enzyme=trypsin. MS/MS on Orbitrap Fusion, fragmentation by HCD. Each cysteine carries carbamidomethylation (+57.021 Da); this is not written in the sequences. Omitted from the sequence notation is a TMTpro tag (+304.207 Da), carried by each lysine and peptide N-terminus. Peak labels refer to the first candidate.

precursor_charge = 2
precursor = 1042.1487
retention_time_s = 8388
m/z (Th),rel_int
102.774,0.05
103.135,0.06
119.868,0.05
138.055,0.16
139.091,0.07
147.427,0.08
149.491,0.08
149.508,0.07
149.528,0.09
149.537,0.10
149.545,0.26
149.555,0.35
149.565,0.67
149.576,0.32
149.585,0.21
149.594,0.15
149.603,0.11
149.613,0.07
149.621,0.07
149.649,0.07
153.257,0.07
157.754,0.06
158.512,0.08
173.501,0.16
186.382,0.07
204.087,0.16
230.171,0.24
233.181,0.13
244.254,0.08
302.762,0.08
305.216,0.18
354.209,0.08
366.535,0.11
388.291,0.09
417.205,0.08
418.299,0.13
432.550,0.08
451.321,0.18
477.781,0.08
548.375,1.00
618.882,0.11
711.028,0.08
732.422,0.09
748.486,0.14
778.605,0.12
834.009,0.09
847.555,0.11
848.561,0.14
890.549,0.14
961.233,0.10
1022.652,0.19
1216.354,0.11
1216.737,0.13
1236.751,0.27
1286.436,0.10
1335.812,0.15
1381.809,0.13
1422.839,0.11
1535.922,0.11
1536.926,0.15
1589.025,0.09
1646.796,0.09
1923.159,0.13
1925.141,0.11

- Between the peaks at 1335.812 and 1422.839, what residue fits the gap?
  The match is serine (S): gap 87.027, residue mass 87.032.

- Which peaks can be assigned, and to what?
  451.321 (y1), 548.375 (y2), 748.486 (y4), 847.555 (y5), 418.299 (b1), 1022.652 (b4), 1236.751 (b6), 618.882 (b6 2+), 1335.812 (b7), 1422.839 (b8), 1535.922 (b9), 305.216 (tag ion), 1536.926 (b9 iso1)

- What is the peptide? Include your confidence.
  1. LKGDVDVSLPK - 99%